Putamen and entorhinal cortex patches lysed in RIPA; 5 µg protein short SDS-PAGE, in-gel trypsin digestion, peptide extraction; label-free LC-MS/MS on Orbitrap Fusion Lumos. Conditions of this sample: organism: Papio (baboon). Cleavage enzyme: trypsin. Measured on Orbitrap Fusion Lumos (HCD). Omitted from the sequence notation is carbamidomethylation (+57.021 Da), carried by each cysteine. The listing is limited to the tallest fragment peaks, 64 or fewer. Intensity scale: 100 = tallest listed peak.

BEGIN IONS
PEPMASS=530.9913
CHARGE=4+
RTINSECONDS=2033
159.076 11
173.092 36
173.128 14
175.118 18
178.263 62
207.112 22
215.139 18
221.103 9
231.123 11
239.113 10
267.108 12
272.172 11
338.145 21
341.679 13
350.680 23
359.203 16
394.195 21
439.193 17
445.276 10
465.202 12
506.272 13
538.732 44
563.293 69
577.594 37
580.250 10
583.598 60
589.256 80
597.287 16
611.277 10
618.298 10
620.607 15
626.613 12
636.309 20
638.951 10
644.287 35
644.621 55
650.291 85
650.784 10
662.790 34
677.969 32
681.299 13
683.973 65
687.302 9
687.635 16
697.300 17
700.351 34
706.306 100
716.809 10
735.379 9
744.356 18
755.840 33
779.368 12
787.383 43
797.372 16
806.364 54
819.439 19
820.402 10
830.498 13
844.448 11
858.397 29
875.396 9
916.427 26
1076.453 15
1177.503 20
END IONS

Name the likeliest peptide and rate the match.
ATAEHTVSFTCESHGFSPR (confident, 99%)

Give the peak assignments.
173.09 b2, 175.12 y1, 221.10 internal HT-H2O, 239.11 internal HT, 267.11 internal EH, 272.17 y2, 338.15 internal AEH, 350.68 y6++, 359.20 y3, 394.20 y7++, 439.19 internal TAEH, 506.27 y4, 538.73 y9++, 563.29 y5, 580.25 y10-H2O++, 583.60 y15+++, 589.26 y10++, 611.28 b6, 626.61 y16+++, 650.29 y17+++, 662.79 y11++, 683.97 y18+++, 697.30 y12-H2O++, 700.35 y6, 706.31 y12++, 755.84 y13++, 779.37 b8-H2O, 787.38 y7, 797.37 b8, 806.36 y14++, 916.43 y8, 1076.45 y9, 1177.50 y10